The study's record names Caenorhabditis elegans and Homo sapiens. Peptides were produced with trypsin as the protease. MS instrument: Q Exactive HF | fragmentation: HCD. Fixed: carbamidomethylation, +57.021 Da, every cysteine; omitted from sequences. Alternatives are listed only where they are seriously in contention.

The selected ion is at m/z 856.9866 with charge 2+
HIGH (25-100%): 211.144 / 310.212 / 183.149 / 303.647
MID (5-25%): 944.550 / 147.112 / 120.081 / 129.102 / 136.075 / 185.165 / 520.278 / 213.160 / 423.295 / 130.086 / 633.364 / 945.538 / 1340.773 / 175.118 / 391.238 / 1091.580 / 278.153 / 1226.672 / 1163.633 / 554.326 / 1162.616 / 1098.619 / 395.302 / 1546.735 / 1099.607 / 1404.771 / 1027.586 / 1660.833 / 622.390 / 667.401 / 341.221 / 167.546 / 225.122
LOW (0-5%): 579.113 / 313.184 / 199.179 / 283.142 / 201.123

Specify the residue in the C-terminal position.
Lysine [K].

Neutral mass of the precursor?
First m/z − 1.00728, then × 2: 1711.959 Da.

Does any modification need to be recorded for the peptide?
Yes, list oxidation on M7.

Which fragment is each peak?
y1: 147.112
y2: 278.153
y3: 391.238
y4: 520.278
y5: 633.364
y8: 944.550
y9: 1091.580
y10: 1162.616
b2: 211.144
b3: 310.212
b4: 423.295
b6: 622.390
y1-H2O: 129.102
y1-NH3: 130.086
y9-CH4SO: 1027.586
y10-CH4SO: 1098.619
y11-CH4SO: 1226.672
a2: 183.149
a4: 395.302
internal LV-CO: 185.165
internal LV: 213.160
internal IQA: 313.184
internal PTLIEL: 667.401

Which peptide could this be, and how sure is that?
PLVIQAM(+15.99)PTLIELMK
Match probability: 0.99

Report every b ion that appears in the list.
b2, b3, b4 and b6.

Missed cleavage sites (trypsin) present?
Missed cleavages: none.